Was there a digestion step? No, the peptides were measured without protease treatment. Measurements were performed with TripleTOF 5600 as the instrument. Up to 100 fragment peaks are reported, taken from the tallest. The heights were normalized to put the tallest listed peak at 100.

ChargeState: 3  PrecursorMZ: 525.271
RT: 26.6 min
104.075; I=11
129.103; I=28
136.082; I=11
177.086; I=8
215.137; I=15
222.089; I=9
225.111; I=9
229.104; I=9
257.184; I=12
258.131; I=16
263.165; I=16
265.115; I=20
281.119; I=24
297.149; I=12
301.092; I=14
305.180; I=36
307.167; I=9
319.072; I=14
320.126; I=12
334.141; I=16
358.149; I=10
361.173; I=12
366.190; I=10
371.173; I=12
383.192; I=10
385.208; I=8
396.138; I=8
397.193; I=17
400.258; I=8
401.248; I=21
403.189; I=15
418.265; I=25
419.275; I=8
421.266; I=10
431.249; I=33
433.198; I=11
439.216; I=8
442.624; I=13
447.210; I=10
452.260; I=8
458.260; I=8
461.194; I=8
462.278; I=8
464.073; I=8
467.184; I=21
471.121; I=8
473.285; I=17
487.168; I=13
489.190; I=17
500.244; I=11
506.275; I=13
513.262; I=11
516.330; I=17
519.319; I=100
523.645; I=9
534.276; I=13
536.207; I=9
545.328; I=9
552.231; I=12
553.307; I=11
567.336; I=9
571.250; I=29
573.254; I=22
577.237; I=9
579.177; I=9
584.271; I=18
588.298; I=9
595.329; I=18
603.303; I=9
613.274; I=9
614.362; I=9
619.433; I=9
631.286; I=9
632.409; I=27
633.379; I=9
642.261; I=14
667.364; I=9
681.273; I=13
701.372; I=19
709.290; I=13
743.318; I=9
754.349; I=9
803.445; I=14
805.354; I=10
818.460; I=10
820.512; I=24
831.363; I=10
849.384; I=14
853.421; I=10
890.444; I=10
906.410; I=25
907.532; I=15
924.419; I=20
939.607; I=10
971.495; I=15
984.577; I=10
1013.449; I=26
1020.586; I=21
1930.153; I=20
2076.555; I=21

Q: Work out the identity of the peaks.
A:
m/z 305.180: y3
m/z 418.265: y4
m/z 519.319: y5
m/z 632.409: y6
m/z 820.512: y8
m/z 907.532: y9
m/z 1020.586: y10
m/z 467.184: b4
m/z 754.349: b7
m/z 400.258: y4-H2O
m/z 401.248: y4-NH3
m/z 803.445: y8-NH3
m/z 545.328: y11-H2O^2+
m/z 536.207: b5-H2O
m/z 924.419: b9-H2O
m/z 419.275: y4 isotope

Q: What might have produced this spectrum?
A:
#1 DSTYSLSSTLTLSKA (firm, 99%)

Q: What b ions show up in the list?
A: b4 and b7.

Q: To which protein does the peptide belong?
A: Immunoglobulin kappa constant (IGKC, P01834), residues 63 to 77; number of other genes with the same peptide: 1.

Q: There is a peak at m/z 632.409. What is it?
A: The peak at m/z 632.409 is assigned to y6, which represents the last 6 residues (LTLSKA), charge 1+.